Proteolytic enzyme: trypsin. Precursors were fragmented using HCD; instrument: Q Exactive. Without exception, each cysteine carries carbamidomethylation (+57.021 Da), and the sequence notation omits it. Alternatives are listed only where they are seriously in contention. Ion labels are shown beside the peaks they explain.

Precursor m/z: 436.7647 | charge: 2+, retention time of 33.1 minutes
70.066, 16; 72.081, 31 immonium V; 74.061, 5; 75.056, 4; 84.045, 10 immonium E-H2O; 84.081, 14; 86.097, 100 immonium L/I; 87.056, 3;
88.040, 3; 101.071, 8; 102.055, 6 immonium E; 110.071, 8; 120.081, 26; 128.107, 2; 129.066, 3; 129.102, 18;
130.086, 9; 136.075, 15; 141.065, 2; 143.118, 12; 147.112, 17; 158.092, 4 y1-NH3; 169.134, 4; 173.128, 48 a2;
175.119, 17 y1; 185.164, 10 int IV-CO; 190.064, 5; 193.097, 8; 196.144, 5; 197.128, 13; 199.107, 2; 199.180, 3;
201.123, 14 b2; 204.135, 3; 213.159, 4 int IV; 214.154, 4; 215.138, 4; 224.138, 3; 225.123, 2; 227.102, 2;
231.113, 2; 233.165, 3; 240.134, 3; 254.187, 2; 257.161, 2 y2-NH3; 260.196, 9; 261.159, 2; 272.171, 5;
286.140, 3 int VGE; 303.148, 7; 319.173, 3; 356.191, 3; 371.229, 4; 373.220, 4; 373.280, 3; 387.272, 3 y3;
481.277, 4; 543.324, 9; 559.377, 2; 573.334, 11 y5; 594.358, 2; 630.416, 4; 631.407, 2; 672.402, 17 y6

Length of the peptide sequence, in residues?
8 residues long.

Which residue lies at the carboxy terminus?
Arginine, written R.

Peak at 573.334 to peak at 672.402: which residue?
Difference 99.068, in line with valine (V) (residue mass 99.068).

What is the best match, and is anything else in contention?
SIVGEIVR
How sure: very likely
Runners-up: none

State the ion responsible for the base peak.
mz=86.097; ion=immonium L/I; description=the immonium ion of leucine or isoleucine

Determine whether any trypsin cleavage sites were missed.
No.